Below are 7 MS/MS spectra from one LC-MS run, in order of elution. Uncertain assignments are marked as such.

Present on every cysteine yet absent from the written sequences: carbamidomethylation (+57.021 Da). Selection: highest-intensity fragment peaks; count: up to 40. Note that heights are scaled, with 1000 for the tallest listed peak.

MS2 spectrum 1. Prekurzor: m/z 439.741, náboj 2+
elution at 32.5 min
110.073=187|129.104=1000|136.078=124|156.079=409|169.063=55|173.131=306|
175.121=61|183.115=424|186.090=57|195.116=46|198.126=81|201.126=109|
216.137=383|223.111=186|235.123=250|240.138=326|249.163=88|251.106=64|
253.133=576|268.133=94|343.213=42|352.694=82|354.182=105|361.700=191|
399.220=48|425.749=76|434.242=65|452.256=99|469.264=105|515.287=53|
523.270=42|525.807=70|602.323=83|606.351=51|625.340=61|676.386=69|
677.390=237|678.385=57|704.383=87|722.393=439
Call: none found

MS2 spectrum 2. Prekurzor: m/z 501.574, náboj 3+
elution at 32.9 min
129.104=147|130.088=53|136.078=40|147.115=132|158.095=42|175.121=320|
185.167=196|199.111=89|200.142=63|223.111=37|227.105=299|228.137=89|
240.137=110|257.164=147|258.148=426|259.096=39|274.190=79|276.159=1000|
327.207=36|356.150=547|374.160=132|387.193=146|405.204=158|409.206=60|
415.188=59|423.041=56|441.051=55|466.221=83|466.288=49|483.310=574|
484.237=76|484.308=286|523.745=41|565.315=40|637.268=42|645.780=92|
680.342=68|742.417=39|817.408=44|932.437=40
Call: VIDENN[Deamidated]HDYNLR
Probability correct: 65%
Alternatives: VIDEN[Deamidated]NHDYNLR 35%
Source protein: NADH-dependent alcohol dehydrogenase (CKN69_13090, A0A2R8A2I1)
Fragment annotation for the leading candidate: immonium Y 136.078, y1-NH3 158.095, y1 175.121, a2 185.167, y6 2+ 409.206, y8 2+ 523.745, y4 565.315, y10-NH3 2+ 637.268, y10 2+ 645.780, y5 680.342, y6 817.408, y7 932.437

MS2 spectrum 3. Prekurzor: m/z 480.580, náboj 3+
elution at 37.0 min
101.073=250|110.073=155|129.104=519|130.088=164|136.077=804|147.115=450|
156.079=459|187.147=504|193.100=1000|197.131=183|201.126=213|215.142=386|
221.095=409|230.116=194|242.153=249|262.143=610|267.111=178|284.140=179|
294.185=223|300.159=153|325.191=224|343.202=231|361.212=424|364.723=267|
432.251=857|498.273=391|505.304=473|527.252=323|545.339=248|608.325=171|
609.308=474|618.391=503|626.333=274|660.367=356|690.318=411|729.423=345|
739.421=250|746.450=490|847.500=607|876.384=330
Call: ETAKDYADIAVDK as its M+1 isotope
Probability correct: 99%
Alternatives: none
Modified residues: none | Monoisotopic mass: 1437.6987 Da
Fragment annotation: y1-H2O 129.104, y1-NH3 130.088, immonium Y 136.077, y1 147.115, y2 262.143, ADI internal 300.159, y3-H2O 343.202, y3 361.212, y4 432.251, b5-H2O 527.252, y5 545.339, y6 660.367, b6-H2O 690.318, b8-H2O 876.384

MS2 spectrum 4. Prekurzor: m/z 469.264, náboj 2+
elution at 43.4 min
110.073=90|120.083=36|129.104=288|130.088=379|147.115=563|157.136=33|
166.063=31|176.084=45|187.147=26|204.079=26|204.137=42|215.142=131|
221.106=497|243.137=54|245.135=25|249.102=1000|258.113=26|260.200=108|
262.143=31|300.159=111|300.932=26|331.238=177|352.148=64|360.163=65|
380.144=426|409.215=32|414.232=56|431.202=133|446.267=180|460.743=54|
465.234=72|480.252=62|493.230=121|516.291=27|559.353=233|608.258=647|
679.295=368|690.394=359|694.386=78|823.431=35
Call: LETIAFDK as its M+1 isotope
Probability correct: 99%
Alternatives: none
Modified residues: none | Monoisotopic mass: 935.4964 Da
Fragment annotation: immonium F 120.083, y1-H2O 129.104, y1-NH3 130.088, y1 147.115, a2 215.142, b2 243.137, y2 262.143, y3 409.215, y4 480.252, y6 694.386, y7 823.431

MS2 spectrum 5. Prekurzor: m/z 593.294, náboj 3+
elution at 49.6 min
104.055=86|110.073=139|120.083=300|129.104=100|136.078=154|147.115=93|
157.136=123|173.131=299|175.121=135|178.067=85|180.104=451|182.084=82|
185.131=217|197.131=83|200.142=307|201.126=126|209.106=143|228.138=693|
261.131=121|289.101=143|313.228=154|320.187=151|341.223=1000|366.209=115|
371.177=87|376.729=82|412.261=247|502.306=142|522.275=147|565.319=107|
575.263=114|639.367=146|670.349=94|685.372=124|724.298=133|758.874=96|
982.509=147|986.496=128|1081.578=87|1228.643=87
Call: IM[Oxidation]CQFVDDIHEVVR as its M+1 isotope
Probability correct: 99%
Alternatives: none
Modified residues: oxidation on M2 | Monoisotopic mass: 1775.8335 Da
Fragment annotation: immonium M 104.055, immonium H 110.073, immonium F 120.083, y1 175.121, b2-CH4SO 197.131, b2 261.131, y5 2+ 320.187, y6 2+ 376.729, y4 502.306, y5 639.367, y11-NH3 2+ 670.349, y12 2+ 758.874, y8 982.509, y9 1081.578, y10 1228.643

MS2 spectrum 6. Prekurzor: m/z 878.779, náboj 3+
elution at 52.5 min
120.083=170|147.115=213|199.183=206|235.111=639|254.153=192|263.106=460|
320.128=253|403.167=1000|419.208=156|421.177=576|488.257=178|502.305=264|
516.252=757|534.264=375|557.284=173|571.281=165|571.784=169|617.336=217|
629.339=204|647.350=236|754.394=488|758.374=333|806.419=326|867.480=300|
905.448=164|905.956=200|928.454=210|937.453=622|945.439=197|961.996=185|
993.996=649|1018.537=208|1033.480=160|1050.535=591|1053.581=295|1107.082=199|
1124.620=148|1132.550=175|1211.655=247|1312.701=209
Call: DFGTIIIDM[Oxidation]GGGQTSASVIHDNQLK as its M+1 isotope
Probability correct: 99%
Alternatives: none
Modified residues: oxidation on M9 | Monoisotopic mass: 2632.2803 Da | Source protein: Cell division protein FtsA (ftsA, A0AAW8RCV2)
Fragment annotation: immonium F 120.083, y1 147.115, a2 235.111, b2 263.106, b3 320.128, b4-H2O 403.167, b4 421.177, y4 502.305, b5-H2O 516.252, b5 534.264, y5 617.336, b6-H2O 629.339, b6 647.350, y6 754.394, y16 2+ 806.419, y7 867.480, y18-CH4SO 2+ 905.448, y18-CH4SO 2+ isotope 905.956, y18-H2O 2+ 928.454, y18 2+ 937.453, y19-CH4SO 2+ 961.996, y19 2+ 993.996, y20-CH4SO 2+ 1018.537, y20 2+ 1050.535, y9 1053.581, y21 2+ 1107.082, y10 1124.620, y11 1211.655, y12 1312.701

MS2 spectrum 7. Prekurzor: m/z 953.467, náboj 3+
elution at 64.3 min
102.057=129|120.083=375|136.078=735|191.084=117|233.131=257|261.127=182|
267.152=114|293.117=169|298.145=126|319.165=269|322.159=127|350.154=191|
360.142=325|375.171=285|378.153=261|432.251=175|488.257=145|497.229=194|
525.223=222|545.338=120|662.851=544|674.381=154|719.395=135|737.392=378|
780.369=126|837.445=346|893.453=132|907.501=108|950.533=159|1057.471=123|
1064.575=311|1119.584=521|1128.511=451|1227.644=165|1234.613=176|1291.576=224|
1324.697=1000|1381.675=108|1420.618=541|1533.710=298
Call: DSIFVNHEDAYELPYNLYEIIGDK as its M+1 isotope
Probability correct: 99%
Alternatives: none
Modified residues: none | Monoisotopic mass: 2856.3494 Da
Fragment annotation: immonium E 102.057, immonium F 120.083, immonium Y 136.078, PY-CO internal 233.131, PY internal 261.127, YE internal 293.117, b3-H2O 298.145, y3 319.165, PYN internal 375.171, y4 432.251, LPYN internal 488.257, y5 545.338, y11 2+ 662.851, y6 674.381, y12 2+ 719.395, PYNLYE internal 780.369, y7 837.445, y8 950.533, b9 1057.471, y9 1064.575, b10 1128.511, y10 1227.644, b11 1291.576, y11 1324.697, b12 1420.618, b13 1533.710

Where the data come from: Protease for the digest: trypsin. Instrument: Q Exactive HF-X; fragmentation: HCD.